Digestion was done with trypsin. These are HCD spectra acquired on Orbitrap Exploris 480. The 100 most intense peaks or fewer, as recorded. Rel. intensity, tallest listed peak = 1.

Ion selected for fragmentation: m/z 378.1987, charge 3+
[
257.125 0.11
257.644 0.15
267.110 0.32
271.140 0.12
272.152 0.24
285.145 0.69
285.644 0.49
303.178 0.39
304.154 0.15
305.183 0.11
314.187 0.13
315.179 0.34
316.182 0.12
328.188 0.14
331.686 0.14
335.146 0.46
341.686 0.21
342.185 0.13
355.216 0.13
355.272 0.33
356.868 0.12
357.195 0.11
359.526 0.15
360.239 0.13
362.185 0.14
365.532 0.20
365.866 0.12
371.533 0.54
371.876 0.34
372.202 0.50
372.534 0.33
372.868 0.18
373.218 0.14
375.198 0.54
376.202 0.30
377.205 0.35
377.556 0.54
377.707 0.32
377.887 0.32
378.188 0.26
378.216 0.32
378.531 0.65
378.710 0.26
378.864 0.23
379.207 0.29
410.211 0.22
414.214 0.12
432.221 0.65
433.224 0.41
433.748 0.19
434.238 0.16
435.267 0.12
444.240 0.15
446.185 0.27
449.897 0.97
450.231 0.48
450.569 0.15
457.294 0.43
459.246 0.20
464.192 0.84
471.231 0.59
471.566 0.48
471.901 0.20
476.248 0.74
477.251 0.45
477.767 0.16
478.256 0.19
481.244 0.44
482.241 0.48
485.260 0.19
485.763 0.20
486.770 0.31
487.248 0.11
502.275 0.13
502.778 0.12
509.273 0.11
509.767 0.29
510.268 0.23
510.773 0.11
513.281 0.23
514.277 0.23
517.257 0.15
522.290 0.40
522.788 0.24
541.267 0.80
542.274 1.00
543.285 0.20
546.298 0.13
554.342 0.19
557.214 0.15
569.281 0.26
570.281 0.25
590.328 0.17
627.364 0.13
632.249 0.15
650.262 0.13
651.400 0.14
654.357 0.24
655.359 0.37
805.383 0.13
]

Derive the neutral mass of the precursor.
It is 1131.574 Da, since (m/z − 1.00728) × 3 gives that value.

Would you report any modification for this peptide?
The answer is no.

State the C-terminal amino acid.
Arginine (R).

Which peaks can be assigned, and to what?
267.110: b2, 285.145: y5^2, 285.644: y5^2 13C, 303.178: y3, 341.686: y6^2, 342.185: y6^2 13C, 362.185: b3-H2O, 372.202: precursor-H2O^3, 372.534: precursor-H2O^3 13C, 372.868: precursor-H2O^3 13C2, 414.214: y4-H2O, 432.221: y4, 433.224: y4 13C, 433.748: y8^2, 502.275: y9^2, 502.778: y9^2 13C, 569.281: y5

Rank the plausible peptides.
EHIAIHEAGR, probability 0.99
Likely also present: SARPELTEAR (3+, m/z 377.20): 315.179: b3, 375.198: y3, 476.248: y4, 654.357: b6